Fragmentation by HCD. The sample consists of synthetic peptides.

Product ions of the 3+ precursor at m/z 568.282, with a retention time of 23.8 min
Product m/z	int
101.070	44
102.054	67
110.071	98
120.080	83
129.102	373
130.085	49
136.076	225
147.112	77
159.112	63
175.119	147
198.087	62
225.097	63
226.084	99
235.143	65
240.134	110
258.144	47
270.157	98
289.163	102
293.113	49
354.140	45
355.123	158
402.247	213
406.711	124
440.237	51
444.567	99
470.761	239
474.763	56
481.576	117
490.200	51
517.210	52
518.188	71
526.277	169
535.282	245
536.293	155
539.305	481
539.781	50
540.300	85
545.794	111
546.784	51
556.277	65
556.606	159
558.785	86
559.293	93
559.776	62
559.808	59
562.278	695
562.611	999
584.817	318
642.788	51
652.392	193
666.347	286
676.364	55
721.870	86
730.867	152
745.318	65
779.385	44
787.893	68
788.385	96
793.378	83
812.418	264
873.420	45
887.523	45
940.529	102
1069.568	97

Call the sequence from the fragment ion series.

For the precursor at m/z 568.282 in charge state 3+, the neutral mass is 1701.824 Da.

y ladder (C-terminus first), start = water + proton (19.018):
y1 175.119: +156.101 = R
y2 289.163: +114.044 = N
y3 402.247: +113.084 = L/I
y4 539.305: +137.058 = H
y5 652.392: +113.087 = L/I
y6 812.418: +160.026 = C(+57.02)
y7 940.529: +128.111 = K
y8 1069.568: +129.039 = E
MH+ - last y ion: 633.26 = a gap, left open

What the steps support is [gap 633.26]EKC(+57.02)LHLNR; they leave the rest open. Leu and Ile weigh the same, so both are written L.

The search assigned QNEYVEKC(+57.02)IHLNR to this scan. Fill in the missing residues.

- QNEYV: calculated 633.276, observed 633.26
Its calculated mass is 1701.826 Da, and the precursor gives 1701.824.

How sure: 99%
Fragment ions: 101.070 (a1), 102.054 (E immonium), 110.071 (H immonium), 136.076 (Y immonium), 175.119 (y1), 225.097 (b2-18), 226.084 (b2-17), 240.134 (int EK-18), 258.144 (int EK), 270.157 (y4^2+), 289.163 (y2), 293.113 (int EY), 354.140 (b3-18), 355.123 (b3-17), 402.247 (y3), 406.711 (y6^2+), 444.567 (y10^3+), 470.761 (y7^2+), 517.210 (b4-18), 518.188 (b4-17), 526.277 (y8-18^2+), 535.282 (y8^2+), 539.305 (y4), 562.278 (p-18^3+), 562.611 (p-17^3+), 584.817 (y9^2+), 642.788 (b10-17^2+), 652.392 (y5), 666.347 (y10^2+), 721.870 (y11-18^2+), 730.867 (y11^2+), 745.318 (b6-18), 779.385 (y12-17^2+), 787.893 (y12^2+), 812.418 (y6), 873.420 (b7-18), 940.529 (y7), 1069.568 (y8)